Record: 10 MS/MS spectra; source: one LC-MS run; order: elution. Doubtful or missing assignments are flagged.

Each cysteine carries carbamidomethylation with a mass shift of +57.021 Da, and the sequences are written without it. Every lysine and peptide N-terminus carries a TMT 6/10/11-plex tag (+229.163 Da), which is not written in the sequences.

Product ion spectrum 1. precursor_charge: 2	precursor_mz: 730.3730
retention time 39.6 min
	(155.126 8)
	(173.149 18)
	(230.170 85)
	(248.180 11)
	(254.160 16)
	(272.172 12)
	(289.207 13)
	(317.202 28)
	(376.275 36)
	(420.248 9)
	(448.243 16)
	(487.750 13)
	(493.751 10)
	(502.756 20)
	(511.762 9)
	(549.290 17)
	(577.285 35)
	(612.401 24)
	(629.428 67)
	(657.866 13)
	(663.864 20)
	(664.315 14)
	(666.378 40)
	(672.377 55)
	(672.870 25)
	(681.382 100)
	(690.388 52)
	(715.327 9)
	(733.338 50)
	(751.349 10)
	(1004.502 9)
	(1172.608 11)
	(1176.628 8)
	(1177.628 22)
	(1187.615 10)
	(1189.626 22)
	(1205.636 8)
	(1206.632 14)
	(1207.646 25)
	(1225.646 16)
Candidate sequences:
1. SMESS(ph)PRK (99%)
Molecular formula: C52[13C]8H105N14[15N]2O21PS | Theoretical neutral mass: 1458.7308 Da
Annotated peaks:
	(155.126 8) (none)
	(173.149 18) (none)
	(230.170 85) (whole tag)
	(248.180 11) (none)
	(254.160 16) (int PR)
	(272.172 12) (none)
	(289.207 13) (a1)
	(317.202 28) (b1)
	(376.275 36) (y1)
	(420.248 9) (a2)
	(448.243 16) (b2)
	(487.750 13) (none)
	(493.751 10) (b7-H3PO4++)
	(502.756 20) (none)
	(511.762 9) (none)
	(549.290 17) (a3)
	(577.285 35) (b3)
	(612.401 24) (y3-NH3)
	(629.428 67) (y3)
	(657.866 13) (none)
	(663.864 20) (none)
	(664.315 14) (b4)
	(666.378 40) (none)
	(672.377 55) (none)
	(672.870 25) (none)
	(681.382 100) (parent-H3PO4++)
	(690.388 52) (none)
	(715.327 9) (none)
	(733.338 50) (b5-H3PO4)
	(751.349 10) (none)
	(1004.502 9) (none)
	(1172.608 11) (none)
	(1176.628 8) (none)
	(1177.628 22) (none)
	(1187.615 10) (none)
	(1189.626 22) (none)
	(1205.636 8) (none)
	(1206.632 14) (none)
	(1207.646 25) (none)
	(1225.646 16) (none)

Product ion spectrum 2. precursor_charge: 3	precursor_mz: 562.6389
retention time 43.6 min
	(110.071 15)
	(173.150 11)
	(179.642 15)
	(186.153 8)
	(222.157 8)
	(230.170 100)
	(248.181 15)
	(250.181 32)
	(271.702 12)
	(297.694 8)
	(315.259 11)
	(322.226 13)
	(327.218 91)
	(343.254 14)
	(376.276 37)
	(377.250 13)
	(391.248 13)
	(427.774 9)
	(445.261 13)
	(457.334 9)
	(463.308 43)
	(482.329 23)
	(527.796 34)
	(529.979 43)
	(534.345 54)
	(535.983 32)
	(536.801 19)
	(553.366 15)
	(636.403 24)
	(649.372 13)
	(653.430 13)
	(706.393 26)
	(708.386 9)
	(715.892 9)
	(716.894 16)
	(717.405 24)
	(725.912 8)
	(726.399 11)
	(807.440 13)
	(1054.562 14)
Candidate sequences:
1. IRAT(ph)QTGDASK (99%)
Molecular formula: C62[13C]8H123N18[15N]2O25P | Theoretical neutral mass: 1684.8915 Da
Annotated peaks:
	(110.071 15) (none)
	(173.150 11) (none)
	(179.642 15) (none)
	(186.153 8) (none)
	(222.157 8) (none)
	(230.170 100) (whole tag)
	(248.181 15) (none)
	(250.181 32) (b2++)
	(271.702 12) (none)
	(297.694 8) (none)
	(315.259 11) (a1)
	(322.226 13) (none)
	(327.218 91) (b4-H3PO4++)
	(343.254 14) (b1)
	(376.276 37) (y1)
	(377.250 13) (none)
	(391.248 13) (b5-H3PO4++)
	(427.774 9) (none)
	(445.261 13) (none)
	(457.334 9) (none)
	(463.308 43) (y2)
	(482.329 23) (b2-NH3)
	(527.796 34) (b8-H3PO4++)
	(529.979 43) (parent-H3PO4+++)
	(534.345 54) (y3)
	(535.983 32) (none)
	(536.801 19) (none)
	(553.366 15) (b3-NH3)
	(636.403 24) (none)
	(649.372 13) (y4)
	(653.430 13) (b4-H3PO4)
	(706.393 26) (y5)
	(708.386 9) (none)
	(715.892 9) (none)
	(716.894 16) (none)
	(717.405 24) (none)
	(725.912 8) (none)
	(726.399 11) (none)
	(807.440 13) (y6)
	(1054.562 14) (none)

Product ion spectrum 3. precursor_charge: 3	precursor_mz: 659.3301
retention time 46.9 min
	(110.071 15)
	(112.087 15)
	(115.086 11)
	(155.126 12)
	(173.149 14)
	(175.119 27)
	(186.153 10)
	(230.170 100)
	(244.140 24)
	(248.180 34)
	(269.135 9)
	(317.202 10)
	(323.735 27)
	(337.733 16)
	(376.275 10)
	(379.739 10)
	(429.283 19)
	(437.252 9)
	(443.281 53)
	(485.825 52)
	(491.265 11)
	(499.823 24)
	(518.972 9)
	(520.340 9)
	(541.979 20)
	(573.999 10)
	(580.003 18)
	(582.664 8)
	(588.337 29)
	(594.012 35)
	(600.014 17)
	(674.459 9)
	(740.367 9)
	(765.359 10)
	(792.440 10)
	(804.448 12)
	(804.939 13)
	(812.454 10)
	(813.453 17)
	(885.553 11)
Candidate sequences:
1. SKPNLPS(ph)ESRS(ph)R (45%)
2. SKPNLPSES(ph)RS(ph)R (40%)
3. SKPNLPS(ph)ES(ph)RSR (10%)
Localization is not certain.
Annotated peaks for the first candidate:
	(110.071 15) (none)
	(112.087 15) (R-NH3 immonium)
	(115.086 11) (none)
	(155.126 12) (none)
	(173.149 14) (none)
	(175.119 27) (y1)
	(186.153 10) (none)
	(230.170 100) (whole tag)
	(244.140 24) (y2-H3PO4)
	(248.180 34) (none)
	(269.135 9) (none)
	(317.202 10) (b1)
	(323.735 27) (none)
	(337.733 16) (b2++)
	(376.275 10) (none)
	(379.739 10) (none)
	(429.283 19) (none)
	(437.252 9) (none)
	(443.281 53) (b4++)
	(485.825 52) (none)
	(491.265 11) (none)
	(499.823 24) (b5++)
	(518.972 9) (none)
	(520.340 9) (none)
	(541.979 20) (none)
	(573.999 10) (none)
	(580.003 18) (none)
	(582.664 8) (none)
	(588.337 29) (none)
	(594.012 35) (none)
	(600.014 17) (none)
	(674.459 9) (b2)
	(740.367 9) (none)
	(765.359 10) (none)
	(792.440 10) (none)
	(804.448 12) (none)
	(804.939 13) (none)
	(812.454 10) (none)
	(813.453 17) (none)
	(885.553 11) (b4)

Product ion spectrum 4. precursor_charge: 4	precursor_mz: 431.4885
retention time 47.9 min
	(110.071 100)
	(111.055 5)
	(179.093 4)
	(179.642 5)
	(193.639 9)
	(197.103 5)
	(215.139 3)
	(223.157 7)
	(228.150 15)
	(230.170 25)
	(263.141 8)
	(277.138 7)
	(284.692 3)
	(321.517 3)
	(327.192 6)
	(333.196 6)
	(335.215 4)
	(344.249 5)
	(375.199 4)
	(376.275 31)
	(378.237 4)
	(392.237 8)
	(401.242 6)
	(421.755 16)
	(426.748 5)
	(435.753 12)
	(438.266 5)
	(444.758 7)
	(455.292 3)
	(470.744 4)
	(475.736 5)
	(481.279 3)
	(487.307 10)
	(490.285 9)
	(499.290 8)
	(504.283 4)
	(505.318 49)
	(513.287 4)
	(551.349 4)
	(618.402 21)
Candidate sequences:
1. RS(ph)LTNSHLEK (99%)
Molecular formula: C65[13C]8H126N19[15N]2O24P | Theoretical neutral mass: 1721.9231 Da
Annotated peaks:
	(110.071 100) (H immonium)
	(111.055 5) (none)
	(179.093 4) (none)
	(179.642 5) (none)
	(193.639 9) (b1++)
	(197.103 5) (none)
	(215.139 3) (int LT)
	(223.157 7) (none)
	(228.150 15) (b2-H3PO4++)
	(230.170 25) (whole tag)
	(263.141 8) (none)
	(277.138 7) (b2++)
	(284.692 3) (b3-H3PO4++)
	(321.517 3) (none)
	(327.192 6) (none)
	(333.196 6) (none)
	(335.215 4) (b4-H3PO4++)
	(344.249 5) (none)
	(375.199 4) (b4-H2O++)
	(376.275 31) (y1)
	(378.237 4) (y4++)
	(392.237 8) (b5-H3PO4++)
	(401.242 6) (none)
	(421.755 16) (none)
	(426.748 5) (none)
	(435.753 12) (b6-H3PO4++)
	(438.266 5) (none)
	(444.758 7) (none)
	(455.292 3) (b2-H3PO4)
	(470.744 4) (none)
	(475.736 5) (b6-H2O++)
	(481.279 3) (none)
	(487.307 10) (y2-H2O)
	(490.285 9) (none)
	(499.290 8) (none)
	(504.283 4) (b7-H3PO4++)
	(505.318 49) (y2)
	(513.287 4) (none)
	(551.349 4) (none)
	(618.402 21) (y3)

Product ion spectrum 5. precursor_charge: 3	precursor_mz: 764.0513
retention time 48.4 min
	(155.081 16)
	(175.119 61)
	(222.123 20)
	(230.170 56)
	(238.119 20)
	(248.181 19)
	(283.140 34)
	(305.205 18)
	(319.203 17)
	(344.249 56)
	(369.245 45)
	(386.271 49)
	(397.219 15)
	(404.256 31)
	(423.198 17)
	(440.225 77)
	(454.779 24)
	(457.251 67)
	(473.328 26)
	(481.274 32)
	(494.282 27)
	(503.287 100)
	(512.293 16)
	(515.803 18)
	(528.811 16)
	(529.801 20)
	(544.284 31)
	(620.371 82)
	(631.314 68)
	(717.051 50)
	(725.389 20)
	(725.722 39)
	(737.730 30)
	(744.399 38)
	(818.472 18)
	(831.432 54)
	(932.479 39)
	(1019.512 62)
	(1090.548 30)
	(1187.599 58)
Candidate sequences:
1. RPPGPTTS(ph)PASTSLSSPGQR (85%)
2. RPPGPTT(ph)SPASTSLSSPGQR (15%)
Localization is not certain.
Molecular formula: C90[13C]4H158N28[15N]O35P | Theoretical neutral mass: 2289.1317 Da
Annotated peaks for the first candidate:
	(155.081 16) (int PG)
	(175.119 61) (y1)
	(222.123 20) (none)
	(230.170 56) (whole tag)
	(238.119 20) (none)
	(248.181 19) (none)
	(283.140 34) (int PGQ)
	(305.205 18) (none)
	(319.203 17) (b4++)
	(344.249 56) (none)
	(369.245 45) (none)
	(386.271 49) (b1)
	(397.219 15) (none)
	(404.256 31) (none)
	(423.198 17) (none)
	(440.225 77) (y4-NH3)
	(454.779 24) (none)
	(457.251 67) (y4)
	(473.328 26) (none)
	(481.274 32) (none)
	(494.282 27) (none)
	(503.287 100) (b8-H3PO4++)
	(512.293 16) (none)
	(515.803 18) (none)
	(528.811 16) (none)
	(529.801 20) (none)
	(544.284 31) (y5)
	(620.371 82) (b4-NH3)
	(631.314 68) (y6)
	(717.051 50) (none)
	(725.389 20) (none)
	(725.722 39) (none)
	(737.730 30) (none)
	(744.399 38) (y7)
	(818.472 18) (b6-NH3)
	(831.432 54) (y8)
	(932.479 39) (y9)
	(1019.512 62) (y10)
	(1090.548 30) (y11)
	(1187.599 58) (y12)

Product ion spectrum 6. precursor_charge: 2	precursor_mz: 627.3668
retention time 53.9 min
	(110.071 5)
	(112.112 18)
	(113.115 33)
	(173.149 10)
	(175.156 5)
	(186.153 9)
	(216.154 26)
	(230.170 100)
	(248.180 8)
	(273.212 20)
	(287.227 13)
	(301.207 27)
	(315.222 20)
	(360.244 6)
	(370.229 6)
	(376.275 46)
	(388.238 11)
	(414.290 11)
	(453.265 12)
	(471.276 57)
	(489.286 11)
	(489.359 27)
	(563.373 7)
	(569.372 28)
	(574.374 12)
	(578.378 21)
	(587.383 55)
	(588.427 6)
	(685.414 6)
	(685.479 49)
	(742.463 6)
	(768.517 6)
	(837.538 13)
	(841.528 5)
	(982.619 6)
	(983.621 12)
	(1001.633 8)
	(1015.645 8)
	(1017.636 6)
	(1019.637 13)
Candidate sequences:
1. AST(ph)PVLK (98%)
Molecular formula: C48[13C]8H99N10[15N]2O17P | Theoretical neutral mass: 1252.7198 Da
Annotated peaks:
	(110.071 5) (none)
	(112.112 18) (none)
	(113.115 33) (none)
	(173.149 10) (none)
	(175.156 5) (none)
	(186.153 9) (none)
	(216.154 26) (none)
	(230.170 100) (whole tag)
	(248.180 8) (none)
	(273.212 20) (a1)
	(287.227 13) (none)
	(301.207 27) (b1)
	(315.222 20) (none)
	(360.244 6) (a2)
	(370.229 6) (b2-H2O)
	(376.275 46) (y1)
	(388.238 11) (b2)
	(414.290 11) (none)
	(453.265 12) (none)
	(471.276 57) (b3-H3PO4)
	(489.286 11) (none)
	(489.359 27) (y2)
	(563.373 7) (none)
	(569.372 28) (none)
	(574.374 12) (none)
	(578.378 21) (parent-H3PO4++)
	(587.383 55) (none)
	(588.427 6) (y3)
	(685.414 6) (none)
	(685.479 49) (y4)
	(742.463 6) (none)
	(768.517 6) (y5-H3PO4)
	(837.538 13) (none)
	(841.528 5) (none)
	(982.619 6) (none)
	(983.621 12) (none)
	(1001.633 8) (none)
	(1015.645 8) (none)
	(1017.636 6) (none)
	(1019.637 13) (none)

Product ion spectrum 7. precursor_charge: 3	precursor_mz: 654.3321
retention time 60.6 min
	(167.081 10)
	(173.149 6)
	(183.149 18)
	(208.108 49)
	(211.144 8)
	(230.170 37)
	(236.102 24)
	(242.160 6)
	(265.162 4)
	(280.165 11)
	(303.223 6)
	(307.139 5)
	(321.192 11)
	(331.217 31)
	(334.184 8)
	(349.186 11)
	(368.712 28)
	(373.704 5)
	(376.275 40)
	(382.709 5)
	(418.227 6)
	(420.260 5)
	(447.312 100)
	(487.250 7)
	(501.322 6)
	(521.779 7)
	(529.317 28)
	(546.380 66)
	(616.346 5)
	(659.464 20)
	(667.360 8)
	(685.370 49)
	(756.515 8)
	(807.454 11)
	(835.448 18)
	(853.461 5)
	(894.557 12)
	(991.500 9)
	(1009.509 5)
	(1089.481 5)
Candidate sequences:
1. TPTSS(ph)PASS(ph)PLVAK (80%)
2. TPTSS(ph)PAS(ph)SPLVAK (15%)
Localization is not certain.
Annotated peaks for the first candidate:
	(167.081 10) (none)
	(173.149 6) (none)
	(183.149 18) (int PL-CO)
	(208.108 49) (none)
	(211.144 8) (int PL)
	(230.170 37) (whole tag)
	(236.102 24) (none)
	(242.160 6) (none)
	(265.162 4) (none)
	(280.165 11) (none)
	(303.223 6) (a1)
	(307.139 5) (none)
	(321.192 11) (none)
	(331.217 31) (b1)
	(334.184 8) (none)
	(349.186 11) (none)
	(368.712 28) (none)
	(373.704 5) (none)
	(376.275 40) (y1)
	(382.709 5) (none)
	(418.227 6) (none)
	(420.260 5) (none)
	(447.312 100) (y2)
	(487.250 7) (none)
	(501.322 6) (a3)
	(521.779 7) (none)
	(529.317 28) (b3)
	(546.380 66) (y3)
	(616.346 5) (b4)
	(659.464 20) (y4)
	(667.360 8) (none)
	(685.370 49) (b5-H3PO4)
	(756.515 8) (y5)
	(807.454 11) (none)
	(835.448 18) (none)
	(853.461 5) (b7-H3PO4)
	(894.557 12) (none)
	(991.500 9) (none)
	(1009.509 5) (none)
	(1089.481 5) (none)

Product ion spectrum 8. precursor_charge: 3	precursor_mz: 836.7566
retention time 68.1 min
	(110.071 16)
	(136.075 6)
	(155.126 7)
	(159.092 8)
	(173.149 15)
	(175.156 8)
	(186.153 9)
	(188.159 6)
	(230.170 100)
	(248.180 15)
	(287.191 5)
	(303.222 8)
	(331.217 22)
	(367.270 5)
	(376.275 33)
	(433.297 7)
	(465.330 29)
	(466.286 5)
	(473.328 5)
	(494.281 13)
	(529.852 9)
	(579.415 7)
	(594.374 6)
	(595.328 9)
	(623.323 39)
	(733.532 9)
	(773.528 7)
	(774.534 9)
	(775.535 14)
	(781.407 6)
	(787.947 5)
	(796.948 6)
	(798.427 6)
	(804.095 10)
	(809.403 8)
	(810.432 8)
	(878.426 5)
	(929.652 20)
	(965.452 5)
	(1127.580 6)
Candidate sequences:
1. TYEWS(ph)SEEEEPVKK (65%)
2. TYEWSS(ph)EEEEPVKK (30%)
Localization is not certain.
Annotated peaks for the first candidate:
	(110.071 16) (none)
	(136.075 6) (Y immonium)
	(155.126 7) (none)
	(159.092 8) (W immonium)
	(173.149 15) (none)
	(175.156 8) (none)
	(186.153 9) (none)
	(188.159 6) (none)
	(230.170 100) (whole tag)
	(248.180 15) (none)
	(287.191 5) (none)
	(303.222 8) (a1)
	(331.217 22) (b1)
	(367.270 5) (y2++)
	(376.275 33) (y1)
	(433.297 7) (none)
	(465.330 29) (y4++)
	(466.286 5) (a2)
	(473.328 5) (none)
	(494.281 13) (b2)
	(529.852 9) (y5++)
	(579.415 7) (none)
	(594.374 6) (y6++)
	(595.328 9) (a3)
	(623.323 39) (b3)
	(733.532 9) (y2)
	(773.528 7) (none)
	(774.534 9) (none)
	(775.535 14) (none)
	(781.407 6) (a4)
	(787.947 5) (none)
	(796.948 6) (none)
	(798.427 6) (none)
	(804.095 10) (parent-H3PO4+++)
	(809.403 8) (b4)
	(810.432 8) (none)
	(878.426 5) (b5-H3PO4)
	(929.652 20) (y4)
	(965.452 5) (b6-H3PO4)
	(1127.580 6) (none)

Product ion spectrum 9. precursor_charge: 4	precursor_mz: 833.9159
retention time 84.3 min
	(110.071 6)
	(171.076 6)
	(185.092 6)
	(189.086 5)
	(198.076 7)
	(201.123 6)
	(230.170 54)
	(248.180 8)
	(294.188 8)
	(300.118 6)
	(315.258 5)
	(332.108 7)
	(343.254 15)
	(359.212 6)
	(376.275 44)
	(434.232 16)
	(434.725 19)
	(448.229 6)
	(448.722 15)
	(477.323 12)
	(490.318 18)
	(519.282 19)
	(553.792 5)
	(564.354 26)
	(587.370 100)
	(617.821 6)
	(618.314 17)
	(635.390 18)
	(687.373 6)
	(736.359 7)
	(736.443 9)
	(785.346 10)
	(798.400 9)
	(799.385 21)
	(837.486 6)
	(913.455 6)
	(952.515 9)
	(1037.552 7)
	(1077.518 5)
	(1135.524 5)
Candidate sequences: no reliable match

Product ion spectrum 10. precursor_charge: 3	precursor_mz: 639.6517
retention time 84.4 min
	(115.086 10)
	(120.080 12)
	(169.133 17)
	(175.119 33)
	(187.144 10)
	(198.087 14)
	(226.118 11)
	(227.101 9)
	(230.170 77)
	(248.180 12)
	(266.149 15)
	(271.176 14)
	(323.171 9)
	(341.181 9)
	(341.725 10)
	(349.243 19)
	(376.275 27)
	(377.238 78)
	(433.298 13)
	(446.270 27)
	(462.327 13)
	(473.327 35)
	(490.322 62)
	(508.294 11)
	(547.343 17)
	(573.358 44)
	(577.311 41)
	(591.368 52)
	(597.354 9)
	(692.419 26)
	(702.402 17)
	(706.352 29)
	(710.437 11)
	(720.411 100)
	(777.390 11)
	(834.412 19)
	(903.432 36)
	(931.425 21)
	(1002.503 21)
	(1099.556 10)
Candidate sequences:
1. FITEPVS(ph)GAEMGTLR (99%)
Molecular formula: C78[13C]4H135N19[15N]O28PS | Theoretical neutral mass: 1915.9318 Da
Annotated peaks:
	(115.086 10) (none)
	(120.080 12) (F immonium)
	(169.133 17) (none)
	(175.119 33) (y1)
	(187.144 10) (none)
	(198.087 14) (none)
	(226.118 11) (none)
	(227.101 9) (int EP)
	(230.170 77) (whole tag)
	(248.180 12) (none)
	(266.149 15) (none)
	(271.176 14) (y2-NH3)
	(323.171 9) (none)
	(341.181 9) (none)
	(341.725 10) (none)
	(349.243 19) (a1)
	(376.275 27) (none)
	(377.238 78) (b1)
	(433.298 13) (none)
	(446.270 27) (y4)
	(462.327 13) (a2)
	(473.327 35) (none)
	(490.322 62) (b2)
	(508.294 11) (none)
	(547.343 17) (none)
	(573.358 44) (b3-H2O)
	(577.311 41) (y5)
	(591.368 52) (b3)
	(597.354 9) (none)
	(692.419 26) (a4)
	(702.402 17) (b4-H2O)
	(706.352 29) (y6)
	(710.437 11) (none)
	(720.411 100) (b4)
	(777.390 11) (y7)
	(834.412 19) (y8)
	(903.432 36) (y9-H3PO4)
	(931.425 21) (none)
	(1002.503 21) (y10-H3PO4)
	(1099.556 10) (y11-H3PO4)

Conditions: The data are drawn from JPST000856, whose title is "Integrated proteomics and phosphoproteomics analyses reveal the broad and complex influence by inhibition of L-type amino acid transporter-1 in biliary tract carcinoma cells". The sample was prepared from Homo sapiens. The sample: strain: HuCCT1; material: biliary tract cancer cells; extract: IMAC phosphopeptide enrichment. The digestion used trypsin. Instrument used: Q Exactive.